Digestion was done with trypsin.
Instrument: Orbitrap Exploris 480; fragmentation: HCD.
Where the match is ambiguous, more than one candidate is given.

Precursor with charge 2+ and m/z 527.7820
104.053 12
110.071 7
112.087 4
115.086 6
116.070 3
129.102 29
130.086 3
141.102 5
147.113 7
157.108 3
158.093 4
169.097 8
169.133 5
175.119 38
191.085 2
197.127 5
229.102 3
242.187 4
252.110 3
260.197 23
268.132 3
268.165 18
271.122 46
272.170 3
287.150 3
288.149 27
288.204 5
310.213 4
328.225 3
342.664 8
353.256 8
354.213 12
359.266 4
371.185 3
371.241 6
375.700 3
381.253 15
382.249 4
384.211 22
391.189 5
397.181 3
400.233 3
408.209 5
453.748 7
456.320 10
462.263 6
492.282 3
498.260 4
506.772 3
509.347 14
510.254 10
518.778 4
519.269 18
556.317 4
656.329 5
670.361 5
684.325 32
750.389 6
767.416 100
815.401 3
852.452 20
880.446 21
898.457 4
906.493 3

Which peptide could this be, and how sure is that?
MRPNGQPVR
Assignment confidence: 99%

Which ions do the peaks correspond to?
767.416 -> y7 | 271.122 -> b2-NH3 | 175.119 -> y1 | 684.325 -> b6 | 288.149 -> b2 | 384.211 -> y7++ | 880.446 -> b8 | 852.452 -> a8 | 519.269 -> parent-NH3++ | 354.213 -> y3-NH3 | 104.053 -> immonium M | 342.664 -> b6++ | 453.748 -> y8-NH3++ | 371.241 -> y3 | 462.263 -> y8++ | 750.389 -> y7-NH3 | 197.127 -> PV internal | 670.361 -> y6 | 391.189 -> b7++ | 169.133 -> PV-CO internal | 656.329 -> a6 | 112.087 -> immonium R-NH3 | 158.093 -> y1-NH3 | 556.317 -> y5 | 518.778 -> parent-H2O++ | 157.108 -> y1-H2O | 906.493 -> y8-NH3 | 375.700 -> y7-NH3++ | 397.181 -> PNGQ internal